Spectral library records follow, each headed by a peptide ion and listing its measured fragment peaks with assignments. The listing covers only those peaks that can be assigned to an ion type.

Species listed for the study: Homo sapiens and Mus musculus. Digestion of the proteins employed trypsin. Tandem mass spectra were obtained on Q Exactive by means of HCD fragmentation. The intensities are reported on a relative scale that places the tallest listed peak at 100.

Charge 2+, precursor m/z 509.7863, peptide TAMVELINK
(104.0528, 13) "Imm-M", (129.1023, 19) "y1-H2O", (130.0871, 6) "y1-NH3", (145.0973, 32) "a2", (147.1129, 15) "y1",
(173.0923, 22) "b2", (244.1658, 100) "y4²⁺", (261.1560, 13) "y2", (304.1336, 5) "b3", (342.2010, 6) "int VEL",
(360.1599, 6) "int MVE", (374.2403, 7) "y3", (487.3289, 5) "y4", (715.4368, 10) "y6", (846.4795, 9) "y7"
Confidence: 99%